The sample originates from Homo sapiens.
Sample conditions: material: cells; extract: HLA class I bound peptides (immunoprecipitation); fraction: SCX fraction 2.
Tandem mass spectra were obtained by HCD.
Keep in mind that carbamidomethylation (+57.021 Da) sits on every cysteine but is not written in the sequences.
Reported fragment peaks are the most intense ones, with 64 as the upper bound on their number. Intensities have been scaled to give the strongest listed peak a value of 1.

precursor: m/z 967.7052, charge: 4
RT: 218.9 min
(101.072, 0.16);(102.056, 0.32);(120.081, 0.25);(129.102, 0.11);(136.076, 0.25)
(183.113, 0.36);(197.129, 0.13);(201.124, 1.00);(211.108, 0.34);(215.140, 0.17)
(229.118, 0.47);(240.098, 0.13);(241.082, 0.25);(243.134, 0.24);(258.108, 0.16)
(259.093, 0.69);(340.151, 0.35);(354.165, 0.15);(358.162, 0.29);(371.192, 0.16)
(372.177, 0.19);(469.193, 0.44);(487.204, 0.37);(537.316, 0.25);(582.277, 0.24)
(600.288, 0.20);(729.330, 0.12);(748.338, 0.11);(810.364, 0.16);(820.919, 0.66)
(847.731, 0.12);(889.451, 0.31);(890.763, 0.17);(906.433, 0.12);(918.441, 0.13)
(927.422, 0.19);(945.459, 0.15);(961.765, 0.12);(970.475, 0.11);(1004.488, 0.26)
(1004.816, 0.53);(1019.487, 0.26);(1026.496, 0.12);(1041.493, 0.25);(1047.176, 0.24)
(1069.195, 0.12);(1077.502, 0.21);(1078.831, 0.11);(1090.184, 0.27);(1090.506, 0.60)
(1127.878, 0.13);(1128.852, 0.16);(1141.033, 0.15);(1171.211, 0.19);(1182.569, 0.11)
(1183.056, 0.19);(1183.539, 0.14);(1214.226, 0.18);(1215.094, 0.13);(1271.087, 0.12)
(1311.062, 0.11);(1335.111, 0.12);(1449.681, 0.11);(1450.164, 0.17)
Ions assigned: 748.338 is y6, 918.441 is y8, 820.919 is y14^2, 889.451 is y15^2, 1019.487 is y17^2, 1141.033 is y19^2, 1271.087 is y21^2, 847.731 is y21^3, 1335.111 is y22^2, 1449.681 is y24^2, 1004.488 is y25^3, 1047.176 is y26^3, 1090.184 is y27^3, 1127.878 is y28^3, 229.118 is b2, 358.162 is b3, 487.204 is b4, 600.288 is b5, 729.330 is b6, 970.475 is b8, 1078.831 is b27^3, 945.459 is y16-17^2, 211.108 is b2-18, 340.151 is b3-18, 469.193 is b4-18, 582.277 is b5-18, 1182.569 is b10-17, 102.056 is a1, 201.124 is a2, 197.129 is internal LT-18, 215.140 is internal LT, 240.098 is internal EQ-18, 241.082 is internal EE-18, 243.134 is internal EL, 258.108 is internal EQ, 259.093 is internal EE, 354.165 is internal EEL-18, 371.192 is internal LEQ, 372.177 is internal EEL, 101.072 is immonium Q, 1004.816 is y25^3+i
ID: EVEELEQLTQQLM[+15.9949]QDMEHPQRQNVAVNELCGR (prob. 98%)
Modifications: oxidation on M13
Calculated mass: 3866.7986 Da
Backbone bonds with an ion: 16 of 31
Source protein: Zyxin (ZYX, Q15942)
Position in protein: 355-386
Organism: Homo sapiens